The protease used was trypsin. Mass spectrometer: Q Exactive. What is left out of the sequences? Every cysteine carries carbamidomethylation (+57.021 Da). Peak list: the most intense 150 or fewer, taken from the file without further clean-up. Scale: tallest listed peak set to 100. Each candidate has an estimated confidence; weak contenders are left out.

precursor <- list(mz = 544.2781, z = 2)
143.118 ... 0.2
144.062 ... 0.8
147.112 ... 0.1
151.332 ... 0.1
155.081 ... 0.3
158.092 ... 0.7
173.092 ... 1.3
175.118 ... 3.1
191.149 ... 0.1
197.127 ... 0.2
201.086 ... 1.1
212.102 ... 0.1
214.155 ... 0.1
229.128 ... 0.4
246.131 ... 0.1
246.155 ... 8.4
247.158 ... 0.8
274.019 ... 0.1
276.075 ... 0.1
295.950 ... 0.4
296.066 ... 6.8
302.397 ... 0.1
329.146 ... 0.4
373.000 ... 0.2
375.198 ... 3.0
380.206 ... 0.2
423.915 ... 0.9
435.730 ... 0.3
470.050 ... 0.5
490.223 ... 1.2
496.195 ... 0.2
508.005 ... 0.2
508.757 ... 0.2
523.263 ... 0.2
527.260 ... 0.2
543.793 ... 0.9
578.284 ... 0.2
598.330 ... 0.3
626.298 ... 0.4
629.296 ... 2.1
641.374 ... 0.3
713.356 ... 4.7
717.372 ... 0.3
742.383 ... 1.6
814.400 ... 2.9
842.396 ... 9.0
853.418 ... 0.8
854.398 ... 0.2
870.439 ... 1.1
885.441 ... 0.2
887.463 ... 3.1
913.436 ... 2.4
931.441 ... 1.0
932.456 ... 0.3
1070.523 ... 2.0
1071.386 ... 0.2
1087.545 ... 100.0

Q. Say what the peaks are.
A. 1087.545 [precursor]; 842.396 [b7]; 246.155 [y2]; 713.356 [b6]; 175.118 [y1]; 887.463 [y7]; 375.198 [y3]; 814.400 [a7]; 913.436 [b8]; 629.296 [y5-NH3]; 742.383 [y6-NH3]; 173.092 [a2]; 490.223 [y4]; 870.439 [y7-NH3]; 201.086 [b2]; 247.158 [y2 iso1]; 158.092 [y1-NH3]; 229.128 [y2-NH3]; 329.146 [b3]; 598.330 [b5]; 508.757 [y8(2+)]; 885.441 [a8]; 380.206 [y6(2+)]

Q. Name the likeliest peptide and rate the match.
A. AEQLRDEAR, confident

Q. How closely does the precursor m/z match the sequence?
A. The m/z calculates to 544.2782, so the error is -0.1 ppm.